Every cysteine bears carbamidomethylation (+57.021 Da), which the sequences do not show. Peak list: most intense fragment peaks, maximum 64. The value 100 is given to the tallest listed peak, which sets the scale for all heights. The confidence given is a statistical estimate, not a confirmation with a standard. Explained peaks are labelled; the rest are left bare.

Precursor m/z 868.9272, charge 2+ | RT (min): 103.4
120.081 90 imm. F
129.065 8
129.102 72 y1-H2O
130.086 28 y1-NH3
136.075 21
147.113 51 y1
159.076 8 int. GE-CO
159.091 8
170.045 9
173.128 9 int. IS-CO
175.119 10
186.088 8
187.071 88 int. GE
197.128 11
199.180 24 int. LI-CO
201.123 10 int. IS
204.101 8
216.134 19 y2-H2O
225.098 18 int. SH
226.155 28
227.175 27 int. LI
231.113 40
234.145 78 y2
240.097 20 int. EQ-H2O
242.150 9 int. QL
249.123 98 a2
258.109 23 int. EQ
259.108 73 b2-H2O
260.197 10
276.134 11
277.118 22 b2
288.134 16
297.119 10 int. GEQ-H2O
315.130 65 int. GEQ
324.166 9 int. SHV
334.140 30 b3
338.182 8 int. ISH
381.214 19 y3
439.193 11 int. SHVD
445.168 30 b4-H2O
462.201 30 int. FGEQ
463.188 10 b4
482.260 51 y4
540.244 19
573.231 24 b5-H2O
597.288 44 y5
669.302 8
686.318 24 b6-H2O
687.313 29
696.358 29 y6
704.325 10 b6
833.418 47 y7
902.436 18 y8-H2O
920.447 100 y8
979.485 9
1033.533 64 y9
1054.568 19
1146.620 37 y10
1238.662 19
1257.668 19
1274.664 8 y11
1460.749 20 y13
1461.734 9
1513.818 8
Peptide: EFGEQLISHVDTFSK [99%]
Chemical formula: C78H117N19O26
Explained intensity: 82%
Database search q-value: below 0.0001

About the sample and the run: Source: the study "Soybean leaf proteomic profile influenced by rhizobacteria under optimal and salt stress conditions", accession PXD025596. organism=Glycine max. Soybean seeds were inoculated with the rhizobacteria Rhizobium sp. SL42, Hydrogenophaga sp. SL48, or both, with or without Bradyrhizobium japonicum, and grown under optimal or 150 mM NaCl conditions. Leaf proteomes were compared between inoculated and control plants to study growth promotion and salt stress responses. Recorded for this sample: material: leaf; setting: growth chamber, vermiculite; time: 28 days after planting. The protease used was trypsin. Acquisition instrument: Q Exactive HF.